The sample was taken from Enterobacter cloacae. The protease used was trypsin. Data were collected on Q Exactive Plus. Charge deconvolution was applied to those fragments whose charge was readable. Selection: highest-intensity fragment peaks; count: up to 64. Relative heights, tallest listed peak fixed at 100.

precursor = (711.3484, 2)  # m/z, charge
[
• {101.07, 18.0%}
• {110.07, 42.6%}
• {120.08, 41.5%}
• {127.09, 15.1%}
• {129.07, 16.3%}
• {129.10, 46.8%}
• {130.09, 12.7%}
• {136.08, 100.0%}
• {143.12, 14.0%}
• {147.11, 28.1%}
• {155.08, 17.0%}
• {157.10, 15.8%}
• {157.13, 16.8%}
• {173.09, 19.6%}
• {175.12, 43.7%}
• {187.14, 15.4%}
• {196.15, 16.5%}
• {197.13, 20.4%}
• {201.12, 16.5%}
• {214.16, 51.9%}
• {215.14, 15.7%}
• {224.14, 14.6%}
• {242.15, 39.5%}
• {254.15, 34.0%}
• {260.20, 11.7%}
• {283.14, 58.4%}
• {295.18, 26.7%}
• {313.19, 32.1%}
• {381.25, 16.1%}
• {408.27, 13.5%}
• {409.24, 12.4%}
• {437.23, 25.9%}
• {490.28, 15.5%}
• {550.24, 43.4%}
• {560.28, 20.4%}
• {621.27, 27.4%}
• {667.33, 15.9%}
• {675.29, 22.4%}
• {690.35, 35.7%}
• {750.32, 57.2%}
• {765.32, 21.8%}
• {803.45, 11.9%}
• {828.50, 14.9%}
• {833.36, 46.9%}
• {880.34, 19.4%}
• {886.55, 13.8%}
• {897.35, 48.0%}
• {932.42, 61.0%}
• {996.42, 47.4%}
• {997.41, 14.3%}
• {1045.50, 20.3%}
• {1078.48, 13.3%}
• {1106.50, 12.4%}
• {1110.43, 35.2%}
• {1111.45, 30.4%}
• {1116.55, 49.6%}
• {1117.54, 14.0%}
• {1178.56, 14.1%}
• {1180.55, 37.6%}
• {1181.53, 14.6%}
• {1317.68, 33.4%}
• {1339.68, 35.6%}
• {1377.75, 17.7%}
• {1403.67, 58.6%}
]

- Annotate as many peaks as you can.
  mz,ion
175.12,y1 +R
550.24,y5
621.27,y6 +A
750.32,y7 +E
897.35,y8 +M(+15.99)
996.42,y9 +V
1180.55,y11 +AI
242.15,b2 +QI
313.19,b3 +A
833.36,y8-CH4SO
880.34,y8-NH3
932.42,y9-CH4SO
1116.55,y11-CH4SO
224.14,b2-H2O
295.18,b3-H2O
408.27,b4-H2O
409.24,b4-NH3
101.07,a1
214.16,a2

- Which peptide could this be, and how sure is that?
  QIAIVM(+15.99)EAGGC(+57.02)TR
Estimated confidence: almost certain
Not ruled out: n/a

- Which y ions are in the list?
  y1, y5, y6, y7, y8, y9 and y11.

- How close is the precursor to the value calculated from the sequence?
  Calculated m/z 711.3474 implies an error of +1.4 ppm.